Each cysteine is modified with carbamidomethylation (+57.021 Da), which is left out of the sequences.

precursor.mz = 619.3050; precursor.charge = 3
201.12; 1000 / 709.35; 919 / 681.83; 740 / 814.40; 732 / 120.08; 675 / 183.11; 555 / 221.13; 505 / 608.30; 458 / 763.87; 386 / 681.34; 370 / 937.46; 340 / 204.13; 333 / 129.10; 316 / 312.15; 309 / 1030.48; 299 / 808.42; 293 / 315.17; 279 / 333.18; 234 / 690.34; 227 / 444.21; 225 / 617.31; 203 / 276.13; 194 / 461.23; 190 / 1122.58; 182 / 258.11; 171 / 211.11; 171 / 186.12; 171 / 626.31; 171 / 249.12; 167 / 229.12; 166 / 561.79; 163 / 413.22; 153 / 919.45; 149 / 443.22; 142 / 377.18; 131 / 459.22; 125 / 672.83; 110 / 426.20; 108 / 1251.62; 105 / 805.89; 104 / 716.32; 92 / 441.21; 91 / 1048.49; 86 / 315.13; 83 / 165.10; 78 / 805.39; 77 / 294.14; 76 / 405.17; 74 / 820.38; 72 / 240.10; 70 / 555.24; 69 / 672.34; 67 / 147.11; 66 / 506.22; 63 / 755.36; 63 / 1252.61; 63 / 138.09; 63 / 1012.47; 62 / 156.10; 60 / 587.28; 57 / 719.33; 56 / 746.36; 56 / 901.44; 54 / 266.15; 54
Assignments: [(808.42, "y7+"), (937.46, "y8+ +E"), (1122.58, "y10+ +GK"), (561.79, "y10++"), (1251.62, "y11+ +E"), (626.31, "y11++"), (690.34, "y12++ +Q"), (763.87, "y13++ +F"), (814.40, "y14++ +T"), (229.12, "b2+ +EV"), (919.45, "b8+"), (1048.49, "b9+ +E"), (617.31, "y11-H2O++"), (681.34, "y12-H2O++"), (681.83, "y12-NH3++"), (755.36, "y13-NH3++"), (805.39, "y14-H2O++"), (805.89, "y14-NH3++"), (211.11, "b2-H2O+"), (312.15, "b3-H2O+"), (459.22, "b4-H2O+"), (587.28, "b5-H2O+"), (716.32, "b6-H2O+"), (901.44, "b8-H2O+"), (1030.48, "b9-H2O+"), (201.12, "a2+"), (186.12, "internal GK"), (221.13, "internal TF-CO"), (240.10, "internal QE-H2O"), (249.12, "internal TF"), (258.11, "internal QE"), (276.13, "internal FQ"), (315.13, "internal QEG"), (315.17, "internal EGK"), (377.18, "internal TFQ"), (405.17, "internal FQE"), (443.22, "internal QEGK"), (444.21, "internal EGKE"), (506.22, "internal TFQE"), (120.08, "Imm-F")]
Matches:
  EVTFQEGKEFADSQKL - 90%
PTMs: none
Chemical formula: C82H126N20O29
Share of listed intensity explained: 69%
Taxon: Homo sapiens
Residues the ladder does not order: E1-V2, G7-K8, F10-L16

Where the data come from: The specimen is from Homo sapiens. Method used for fragmentation: HCD.